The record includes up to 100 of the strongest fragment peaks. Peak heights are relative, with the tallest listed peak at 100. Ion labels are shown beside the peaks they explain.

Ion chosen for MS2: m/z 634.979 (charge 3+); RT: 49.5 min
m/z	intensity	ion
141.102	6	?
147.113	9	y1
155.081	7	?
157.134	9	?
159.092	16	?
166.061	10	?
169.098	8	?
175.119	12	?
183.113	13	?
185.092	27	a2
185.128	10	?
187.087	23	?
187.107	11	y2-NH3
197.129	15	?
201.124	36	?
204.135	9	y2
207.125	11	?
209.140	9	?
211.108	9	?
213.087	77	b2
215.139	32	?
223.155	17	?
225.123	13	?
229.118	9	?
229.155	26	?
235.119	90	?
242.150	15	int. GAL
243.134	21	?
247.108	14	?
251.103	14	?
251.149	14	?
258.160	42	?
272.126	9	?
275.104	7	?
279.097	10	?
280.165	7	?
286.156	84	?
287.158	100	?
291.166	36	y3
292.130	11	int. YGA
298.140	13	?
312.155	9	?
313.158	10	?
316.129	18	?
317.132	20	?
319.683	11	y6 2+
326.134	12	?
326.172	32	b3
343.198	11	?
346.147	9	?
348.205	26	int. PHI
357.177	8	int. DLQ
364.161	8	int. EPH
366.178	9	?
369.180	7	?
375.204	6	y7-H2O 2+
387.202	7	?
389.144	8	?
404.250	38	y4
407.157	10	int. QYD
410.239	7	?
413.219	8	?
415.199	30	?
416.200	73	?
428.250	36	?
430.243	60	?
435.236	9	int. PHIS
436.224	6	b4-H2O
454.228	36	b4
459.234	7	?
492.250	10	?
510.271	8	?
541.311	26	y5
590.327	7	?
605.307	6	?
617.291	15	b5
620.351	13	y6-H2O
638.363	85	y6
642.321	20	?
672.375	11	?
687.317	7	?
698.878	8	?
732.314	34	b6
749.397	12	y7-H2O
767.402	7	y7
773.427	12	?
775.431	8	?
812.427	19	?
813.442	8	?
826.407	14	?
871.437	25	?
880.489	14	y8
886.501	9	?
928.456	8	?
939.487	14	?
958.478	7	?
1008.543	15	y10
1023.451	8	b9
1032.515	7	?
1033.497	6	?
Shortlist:
  PDLQYDYGALEPHISGK (confidence 99%)
Modified residues: none
Calculated monoisotopic mass: 1901.9159 Da
Share of listed intensity explained: 33%
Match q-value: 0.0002
From protein: Superoxide dismutase (MMYC01_204721, A0A175W7X9)
Location: 41-57
Organism: Madurella mycetomatis
Neutral mass: 1901.915 Da
Order taken from the database: P1-D2, G8-A9

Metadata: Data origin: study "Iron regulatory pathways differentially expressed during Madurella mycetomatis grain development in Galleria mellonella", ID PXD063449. Sample source (organism): Madurella mycetomatis. For digestion, trypsin was used. Instrument: Q Exactive; fragmentation: HCD.